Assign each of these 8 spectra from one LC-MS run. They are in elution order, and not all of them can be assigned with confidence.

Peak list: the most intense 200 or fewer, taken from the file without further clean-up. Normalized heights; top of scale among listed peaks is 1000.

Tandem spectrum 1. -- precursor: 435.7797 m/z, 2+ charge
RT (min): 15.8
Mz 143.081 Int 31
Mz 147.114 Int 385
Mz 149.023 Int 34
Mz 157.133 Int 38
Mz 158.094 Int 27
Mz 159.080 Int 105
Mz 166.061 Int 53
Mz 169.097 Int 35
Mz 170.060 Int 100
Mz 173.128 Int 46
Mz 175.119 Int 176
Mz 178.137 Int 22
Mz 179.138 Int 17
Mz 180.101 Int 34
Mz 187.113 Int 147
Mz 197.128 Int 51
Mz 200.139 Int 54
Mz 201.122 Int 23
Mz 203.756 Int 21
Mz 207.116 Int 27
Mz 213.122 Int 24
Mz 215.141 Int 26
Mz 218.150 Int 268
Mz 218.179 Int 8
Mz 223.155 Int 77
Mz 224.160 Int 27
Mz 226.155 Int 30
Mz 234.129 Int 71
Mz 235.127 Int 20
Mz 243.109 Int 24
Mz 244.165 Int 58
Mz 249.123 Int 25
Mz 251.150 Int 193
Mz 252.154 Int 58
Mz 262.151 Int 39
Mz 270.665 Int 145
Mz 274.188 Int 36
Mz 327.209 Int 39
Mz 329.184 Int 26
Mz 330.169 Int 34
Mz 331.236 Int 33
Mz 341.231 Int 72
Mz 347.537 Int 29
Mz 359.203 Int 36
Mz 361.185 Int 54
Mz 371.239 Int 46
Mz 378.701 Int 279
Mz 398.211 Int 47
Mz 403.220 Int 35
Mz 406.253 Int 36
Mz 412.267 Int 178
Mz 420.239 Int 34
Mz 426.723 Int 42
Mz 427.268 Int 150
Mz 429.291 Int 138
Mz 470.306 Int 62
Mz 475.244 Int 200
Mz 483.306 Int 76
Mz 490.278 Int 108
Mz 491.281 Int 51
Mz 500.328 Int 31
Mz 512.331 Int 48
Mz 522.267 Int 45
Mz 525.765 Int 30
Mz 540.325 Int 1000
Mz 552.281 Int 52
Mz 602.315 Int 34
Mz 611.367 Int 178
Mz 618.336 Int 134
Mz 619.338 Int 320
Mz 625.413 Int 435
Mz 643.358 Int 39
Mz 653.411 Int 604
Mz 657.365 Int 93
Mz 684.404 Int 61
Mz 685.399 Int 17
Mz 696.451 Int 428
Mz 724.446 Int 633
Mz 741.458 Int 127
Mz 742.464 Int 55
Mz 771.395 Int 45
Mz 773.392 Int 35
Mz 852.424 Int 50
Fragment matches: 147.114 [y_1 +K] | 218.150 [y_2 +A] | 331.236 [y_3 +L] | 341.231 [b_3 +RLA] | 412.267 [b_4 +A] | 540.325 [b_5 +Q] | 270.665 [b_5^2] | 653.411 [b_6 +L] | 327.209 [b_6^2] | 724.446 [b_7 +A] | 200.139 [y_2-H2O] | 201.122 [y_2-NH3] | 262.151 [b_5-NH3^2] | 512.331 [a_5] | 625.413 [a_6] | 696.451 [a_7] | 427.268 [parent-NH3^2] | 143.081 [int. AA]
Best match: RLAAQLAK (0.55)

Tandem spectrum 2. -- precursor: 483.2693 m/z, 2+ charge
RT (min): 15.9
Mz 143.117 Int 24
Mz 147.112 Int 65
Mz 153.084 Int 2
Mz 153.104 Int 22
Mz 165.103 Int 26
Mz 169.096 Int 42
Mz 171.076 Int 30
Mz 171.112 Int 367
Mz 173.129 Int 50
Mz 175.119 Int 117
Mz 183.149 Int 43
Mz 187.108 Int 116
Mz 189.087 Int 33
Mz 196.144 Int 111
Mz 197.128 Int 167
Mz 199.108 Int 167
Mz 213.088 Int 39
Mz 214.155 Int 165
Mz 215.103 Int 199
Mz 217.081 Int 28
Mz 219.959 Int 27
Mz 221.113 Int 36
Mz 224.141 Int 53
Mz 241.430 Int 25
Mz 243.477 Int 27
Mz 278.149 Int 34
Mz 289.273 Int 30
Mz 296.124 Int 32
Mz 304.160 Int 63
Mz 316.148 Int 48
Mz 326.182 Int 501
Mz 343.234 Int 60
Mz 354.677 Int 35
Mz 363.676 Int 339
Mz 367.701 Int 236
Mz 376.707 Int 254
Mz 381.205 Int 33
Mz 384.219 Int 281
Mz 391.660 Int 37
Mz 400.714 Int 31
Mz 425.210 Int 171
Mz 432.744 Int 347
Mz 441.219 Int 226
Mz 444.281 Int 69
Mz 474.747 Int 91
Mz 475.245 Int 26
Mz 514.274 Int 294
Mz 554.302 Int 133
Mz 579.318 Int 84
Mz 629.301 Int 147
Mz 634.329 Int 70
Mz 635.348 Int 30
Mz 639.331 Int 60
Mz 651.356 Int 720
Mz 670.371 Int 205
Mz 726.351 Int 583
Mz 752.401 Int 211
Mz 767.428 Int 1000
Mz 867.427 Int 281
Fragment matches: 147.112 [y_1 +K] | 343.234 [y_3 +PV] | 444.281 [y_4 +T] | 670.371 [y_6 +PE] | 767.428 [y_7 +P] | 384.219 [y_7^2] | 432.744 [y_8^2 +P] | 199.108 [b_2 +TP] | 278.149 [b_3-H2O] | 171.112 [a_2]
Best match: TPPPETPVK (0.90)
Mods: none | Monoisotopic mass: 964.5229 Da | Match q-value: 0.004

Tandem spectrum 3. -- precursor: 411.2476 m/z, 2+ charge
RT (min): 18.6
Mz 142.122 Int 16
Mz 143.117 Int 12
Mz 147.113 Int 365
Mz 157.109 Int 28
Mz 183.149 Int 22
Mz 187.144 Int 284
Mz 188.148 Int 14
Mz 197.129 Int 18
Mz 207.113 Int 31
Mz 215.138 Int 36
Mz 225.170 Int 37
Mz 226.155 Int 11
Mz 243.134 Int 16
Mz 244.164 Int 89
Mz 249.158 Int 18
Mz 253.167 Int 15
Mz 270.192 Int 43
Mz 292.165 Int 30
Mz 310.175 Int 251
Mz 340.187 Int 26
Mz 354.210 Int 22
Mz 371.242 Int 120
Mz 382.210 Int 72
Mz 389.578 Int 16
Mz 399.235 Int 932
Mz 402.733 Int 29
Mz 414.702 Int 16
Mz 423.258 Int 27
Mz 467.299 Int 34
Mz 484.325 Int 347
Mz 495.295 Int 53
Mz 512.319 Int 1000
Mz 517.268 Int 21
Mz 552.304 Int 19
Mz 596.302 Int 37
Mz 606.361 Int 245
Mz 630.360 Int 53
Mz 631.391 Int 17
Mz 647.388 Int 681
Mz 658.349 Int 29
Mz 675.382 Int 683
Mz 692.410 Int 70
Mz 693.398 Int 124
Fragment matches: nothing assigned
Best match: unassigned

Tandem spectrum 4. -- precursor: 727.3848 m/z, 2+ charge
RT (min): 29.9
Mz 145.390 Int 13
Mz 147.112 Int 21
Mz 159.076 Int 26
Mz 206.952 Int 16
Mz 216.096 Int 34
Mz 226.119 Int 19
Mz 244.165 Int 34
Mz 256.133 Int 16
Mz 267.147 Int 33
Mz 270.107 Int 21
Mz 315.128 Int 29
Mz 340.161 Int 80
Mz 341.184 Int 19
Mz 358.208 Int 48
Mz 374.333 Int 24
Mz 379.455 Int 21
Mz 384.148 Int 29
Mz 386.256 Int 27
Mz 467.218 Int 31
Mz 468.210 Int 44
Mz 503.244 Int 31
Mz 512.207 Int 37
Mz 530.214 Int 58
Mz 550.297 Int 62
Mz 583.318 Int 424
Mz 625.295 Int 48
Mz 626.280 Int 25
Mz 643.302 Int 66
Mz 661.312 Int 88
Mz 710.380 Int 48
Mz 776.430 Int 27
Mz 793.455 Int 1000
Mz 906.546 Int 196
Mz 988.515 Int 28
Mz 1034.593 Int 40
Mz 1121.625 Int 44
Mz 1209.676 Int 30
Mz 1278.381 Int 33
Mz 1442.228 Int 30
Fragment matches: nothing assigned
Best match: not identified

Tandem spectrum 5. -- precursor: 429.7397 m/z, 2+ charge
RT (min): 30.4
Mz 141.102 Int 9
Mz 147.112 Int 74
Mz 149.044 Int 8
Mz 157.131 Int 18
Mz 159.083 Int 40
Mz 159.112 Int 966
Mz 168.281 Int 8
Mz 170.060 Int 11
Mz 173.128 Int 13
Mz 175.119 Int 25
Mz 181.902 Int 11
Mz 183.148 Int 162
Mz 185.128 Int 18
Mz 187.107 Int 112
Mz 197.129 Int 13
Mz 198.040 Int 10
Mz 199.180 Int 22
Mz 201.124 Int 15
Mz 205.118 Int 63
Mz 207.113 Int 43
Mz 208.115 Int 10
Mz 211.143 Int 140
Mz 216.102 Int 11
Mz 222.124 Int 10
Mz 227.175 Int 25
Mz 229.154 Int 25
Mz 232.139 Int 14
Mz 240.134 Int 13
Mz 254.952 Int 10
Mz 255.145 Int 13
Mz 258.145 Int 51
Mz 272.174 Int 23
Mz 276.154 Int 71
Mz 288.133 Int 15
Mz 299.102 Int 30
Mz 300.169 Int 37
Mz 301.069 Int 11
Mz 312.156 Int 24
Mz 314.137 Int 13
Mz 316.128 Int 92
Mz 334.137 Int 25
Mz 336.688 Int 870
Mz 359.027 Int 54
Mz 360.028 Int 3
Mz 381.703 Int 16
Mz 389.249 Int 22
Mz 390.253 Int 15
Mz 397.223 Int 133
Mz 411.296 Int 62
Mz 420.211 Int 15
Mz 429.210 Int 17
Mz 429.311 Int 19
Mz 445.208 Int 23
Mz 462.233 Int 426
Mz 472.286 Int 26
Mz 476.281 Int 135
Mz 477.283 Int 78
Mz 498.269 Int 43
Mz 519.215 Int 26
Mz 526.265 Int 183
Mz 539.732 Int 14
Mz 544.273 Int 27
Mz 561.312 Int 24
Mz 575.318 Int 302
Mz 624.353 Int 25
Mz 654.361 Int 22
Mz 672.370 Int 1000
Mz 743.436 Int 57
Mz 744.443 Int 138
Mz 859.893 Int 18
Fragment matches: 147.112 [y_1 +K] | 276.154 [y_2 +E] | 462.233 [y_3 +W] | 575.318 [y_4 +L] | 672.370 [y_5 +P] | 336.688 [y_5^2] | 187.107 [b_2 +SV] | 258.145 [y_2-H2O] | 445.208 [y_3-NH3] | 654.361 [y_5-H2O] | 159.112 [a_2] | 183.148 [int. PL-CO] | 197.129 [int. VP] | 211.143 [int. PL] | 272.174 [int. LW-CO] | 288.133 [int. WE-CO] | 300.169 [int. LW] | 316.128 [int. WE] | 397.223 [int. PLW] | 429.210 [int. LWE] | 526.265 [int. PLWE]
Best match: SVPLWEK (0.90)
Mods: none | Monoisotopic mass: 857.4647 Da | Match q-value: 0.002

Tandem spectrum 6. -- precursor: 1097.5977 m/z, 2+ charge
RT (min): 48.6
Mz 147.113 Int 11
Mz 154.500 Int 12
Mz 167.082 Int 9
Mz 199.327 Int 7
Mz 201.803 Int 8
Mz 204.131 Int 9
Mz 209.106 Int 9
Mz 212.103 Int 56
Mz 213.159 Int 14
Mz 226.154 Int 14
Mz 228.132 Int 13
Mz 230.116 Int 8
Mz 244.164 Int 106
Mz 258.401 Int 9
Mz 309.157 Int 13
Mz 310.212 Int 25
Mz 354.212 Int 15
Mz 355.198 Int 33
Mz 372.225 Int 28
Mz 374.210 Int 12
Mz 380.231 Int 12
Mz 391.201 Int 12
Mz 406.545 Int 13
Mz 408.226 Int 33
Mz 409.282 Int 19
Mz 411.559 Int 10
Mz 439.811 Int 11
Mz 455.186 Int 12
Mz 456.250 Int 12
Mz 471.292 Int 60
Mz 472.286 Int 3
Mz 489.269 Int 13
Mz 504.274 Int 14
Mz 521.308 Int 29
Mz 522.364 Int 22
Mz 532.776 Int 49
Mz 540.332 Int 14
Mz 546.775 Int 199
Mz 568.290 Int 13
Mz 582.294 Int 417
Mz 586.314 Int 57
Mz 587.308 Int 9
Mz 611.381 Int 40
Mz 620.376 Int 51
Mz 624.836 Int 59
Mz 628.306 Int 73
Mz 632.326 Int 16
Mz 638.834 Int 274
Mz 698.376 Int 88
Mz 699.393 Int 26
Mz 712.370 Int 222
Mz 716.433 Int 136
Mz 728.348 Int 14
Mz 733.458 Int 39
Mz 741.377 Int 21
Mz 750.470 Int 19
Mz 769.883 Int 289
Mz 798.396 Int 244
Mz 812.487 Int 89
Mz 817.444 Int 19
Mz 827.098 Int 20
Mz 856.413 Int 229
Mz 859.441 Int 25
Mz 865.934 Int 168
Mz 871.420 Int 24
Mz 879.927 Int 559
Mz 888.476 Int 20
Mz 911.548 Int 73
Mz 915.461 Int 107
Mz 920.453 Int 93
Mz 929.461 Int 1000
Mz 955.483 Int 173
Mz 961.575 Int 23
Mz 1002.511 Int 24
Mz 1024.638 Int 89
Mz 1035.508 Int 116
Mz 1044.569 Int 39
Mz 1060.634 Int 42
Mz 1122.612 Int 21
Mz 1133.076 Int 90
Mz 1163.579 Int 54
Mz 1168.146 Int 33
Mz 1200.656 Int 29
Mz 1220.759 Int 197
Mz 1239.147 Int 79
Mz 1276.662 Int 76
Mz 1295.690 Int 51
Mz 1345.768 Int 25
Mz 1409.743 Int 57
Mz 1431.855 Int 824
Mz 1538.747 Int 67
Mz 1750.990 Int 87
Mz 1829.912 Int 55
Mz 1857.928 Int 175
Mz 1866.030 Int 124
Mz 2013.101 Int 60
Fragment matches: nothing assigned
Best match: unknown

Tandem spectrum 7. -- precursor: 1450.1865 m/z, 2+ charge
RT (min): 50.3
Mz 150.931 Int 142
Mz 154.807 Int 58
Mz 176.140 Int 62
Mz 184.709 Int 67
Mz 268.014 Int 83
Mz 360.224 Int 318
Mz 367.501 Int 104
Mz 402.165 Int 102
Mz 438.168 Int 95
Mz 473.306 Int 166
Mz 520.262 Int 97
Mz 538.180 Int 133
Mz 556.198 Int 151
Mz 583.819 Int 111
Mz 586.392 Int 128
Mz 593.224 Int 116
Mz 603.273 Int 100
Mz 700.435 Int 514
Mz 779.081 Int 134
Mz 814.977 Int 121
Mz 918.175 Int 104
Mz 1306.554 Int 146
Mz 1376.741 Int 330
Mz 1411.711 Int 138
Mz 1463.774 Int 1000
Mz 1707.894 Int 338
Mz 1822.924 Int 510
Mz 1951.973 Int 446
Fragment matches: 360.224 [y_3 +NVK] | 473.306 [y_4 +L] | 586.392 [y_5 +L] | 700.435 [y_6 +N] | 1376.741 [y_12] | 1463.774 [y_13 +S] | 1707.894 [y_15 +LM] | 1822.924 [y_16 +D] | 1951.973 [y_17 +E] | 556.198 [b_6-NH3] | 402.165 [int. NASE]
Best match: GNASENFDIEDLMSYGDDLINLLNVK (0.90)
Mods: none | Monoisotopic mass: 2898.3593 Da | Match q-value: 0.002

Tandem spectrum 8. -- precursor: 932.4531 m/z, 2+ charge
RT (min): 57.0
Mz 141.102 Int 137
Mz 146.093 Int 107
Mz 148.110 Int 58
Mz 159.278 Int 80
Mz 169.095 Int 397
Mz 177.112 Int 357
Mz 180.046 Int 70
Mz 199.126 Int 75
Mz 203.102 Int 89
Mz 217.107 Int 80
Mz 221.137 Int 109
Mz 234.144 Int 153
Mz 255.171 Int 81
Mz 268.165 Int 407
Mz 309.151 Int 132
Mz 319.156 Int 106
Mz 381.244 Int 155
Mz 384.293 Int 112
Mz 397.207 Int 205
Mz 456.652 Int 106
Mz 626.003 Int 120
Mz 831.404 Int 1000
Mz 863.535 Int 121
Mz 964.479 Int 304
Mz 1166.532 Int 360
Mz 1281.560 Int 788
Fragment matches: nothing assigned
Best match: unknown

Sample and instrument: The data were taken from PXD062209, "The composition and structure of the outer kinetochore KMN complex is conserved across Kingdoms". The material is from Arabidopsis thaliana. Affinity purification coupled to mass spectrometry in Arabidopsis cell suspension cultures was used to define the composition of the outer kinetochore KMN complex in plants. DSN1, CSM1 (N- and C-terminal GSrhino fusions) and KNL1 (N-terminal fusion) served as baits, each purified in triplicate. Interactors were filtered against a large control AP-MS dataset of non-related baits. Conditions of this sample: material: cell suspension culture; extract: GSrhino affinity purification, on-bead digest. Digestion of the proteins employed trypsin. Measured on Q Exactive.